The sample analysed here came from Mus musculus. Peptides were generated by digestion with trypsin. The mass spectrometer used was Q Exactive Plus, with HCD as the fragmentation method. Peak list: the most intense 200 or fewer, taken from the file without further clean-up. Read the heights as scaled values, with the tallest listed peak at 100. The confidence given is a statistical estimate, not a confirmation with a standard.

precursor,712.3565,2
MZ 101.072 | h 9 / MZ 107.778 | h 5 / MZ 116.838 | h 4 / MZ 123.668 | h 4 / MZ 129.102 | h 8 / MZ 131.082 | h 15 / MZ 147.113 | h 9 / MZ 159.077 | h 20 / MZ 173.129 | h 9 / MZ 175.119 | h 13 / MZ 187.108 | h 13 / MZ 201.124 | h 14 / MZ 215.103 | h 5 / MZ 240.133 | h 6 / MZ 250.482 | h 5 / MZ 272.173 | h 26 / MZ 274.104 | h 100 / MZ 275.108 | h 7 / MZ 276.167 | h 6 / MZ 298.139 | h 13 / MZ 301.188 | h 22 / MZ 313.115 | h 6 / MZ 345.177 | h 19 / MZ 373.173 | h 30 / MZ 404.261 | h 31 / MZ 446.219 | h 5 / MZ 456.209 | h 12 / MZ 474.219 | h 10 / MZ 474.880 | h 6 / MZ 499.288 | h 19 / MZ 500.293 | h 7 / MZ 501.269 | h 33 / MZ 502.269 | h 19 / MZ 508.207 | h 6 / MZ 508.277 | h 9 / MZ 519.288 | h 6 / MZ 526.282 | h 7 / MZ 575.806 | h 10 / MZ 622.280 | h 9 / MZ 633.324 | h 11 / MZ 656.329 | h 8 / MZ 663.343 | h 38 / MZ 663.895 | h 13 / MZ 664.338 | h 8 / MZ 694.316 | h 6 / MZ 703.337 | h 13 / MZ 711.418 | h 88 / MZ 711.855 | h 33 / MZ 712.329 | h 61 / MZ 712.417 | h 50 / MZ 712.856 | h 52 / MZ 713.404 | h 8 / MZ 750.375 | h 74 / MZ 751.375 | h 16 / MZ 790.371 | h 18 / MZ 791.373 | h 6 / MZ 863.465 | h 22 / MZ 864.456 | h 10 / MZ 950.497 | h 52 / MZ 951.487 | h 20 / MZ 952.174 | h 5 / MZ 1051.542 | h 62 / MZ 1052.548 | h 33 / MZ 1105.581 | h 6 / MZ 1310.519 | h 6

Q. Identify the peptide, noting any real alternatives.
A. SADVTSLSGSDTRK
Certainty: 99%

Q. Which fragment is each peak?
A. 147.113 y(1) +K, 404.261 y(3) +TR, 519.288 y(4) +D, 663.343 y(6) +GS, 750.375 y(7) +S, 863.465 y(8) +L, 950.497 y(9) +S, 1051.542 y(10) +T, 526.282 y(10)(2+), 575.806 y(11)(2+) +V, 633.324 y(12)(2+) +D, 159.077 b(2) +SA, 274.104 b(3) +D, 373.173 b(4) +V, 474.219 b(5) +T, 129.102 y(1)-H2O, 456.209 b(5)-H2O, 656.329 b(7)-H2O, 131.082 a(2), 345.177 a(4), 173.129 internal VT-CO, 187.108 internal DV-CO, 201.124 internal VT, 215.103 internal DV, 275.108 b(3) isotope, 751.375 y(7) isotope, 1052.548 y(10) isotope

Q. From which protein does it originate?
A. Phosphatidylinositol 4-phosphate 3-kinase C2 domain-containing subunit alpha (Pik3c2a, Q61194), residues 615 to 628.

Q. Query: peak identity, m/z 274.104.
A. For m/z 274.104, the assignment is b(3): the first 3 residues (SAD), charge 1+.